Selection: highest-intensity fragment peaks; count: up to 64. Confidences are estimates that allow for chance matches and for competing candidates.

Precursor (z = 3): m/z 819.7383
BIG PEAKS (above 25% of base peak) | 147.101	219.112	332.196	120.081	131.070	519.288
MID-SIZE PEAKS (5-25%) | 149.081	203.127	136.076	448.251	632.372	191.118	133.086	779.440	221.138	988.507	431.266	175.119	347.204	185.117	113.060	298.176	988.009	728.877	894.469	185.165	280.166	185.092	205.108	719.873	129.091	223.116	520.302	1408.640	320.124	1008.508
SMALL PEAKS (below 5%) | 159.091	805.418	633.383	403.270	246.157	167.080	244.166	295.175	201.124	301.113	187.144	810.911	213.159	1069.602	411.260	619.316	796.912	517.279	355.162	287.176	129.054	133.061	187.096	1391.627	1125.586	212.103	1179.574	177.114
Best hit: AFLVFGDSLVDNGNNDFLATTAR
Confidence: firm, 99%
Chemical formula: C109H165N29O36
Precursor mass error: -1.7 ppm
Backbone bonds with an ion: 14 of 22
Measured neutral mass: 2456.193 Da
Order not shown by the fragments: A1-F2, F5-V10, D11-N12, G13-N14
Matched peaks:
120.081 → imm. F
175.119 → y1+
191.118 → a2+
219.112 → b2+
246.157 → y2+
320.124 → internal-FGD
332.196 → b3+
347.204 → y3+
403.270 → a4+
431.266 → b4+
448.251 → y4+
519.288 → y5+
632.372 → y6+
779.440 → y7+
894.469 → y8+
1008.508 → y9+
1179.574 → y11+
1391.627 → y13-NH3+
1408.640 → y13+

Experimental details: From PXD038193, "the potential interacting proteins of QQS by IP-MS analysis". The sample under study is from Arabidopsis thaliana. Experimental condition: material: anthers; time: flower stage 12-15; genotype: wild type; extract: anti-FLAG immunoprecipitation. The digest was prepared with trypsin. Acquired on LTQ with HCD.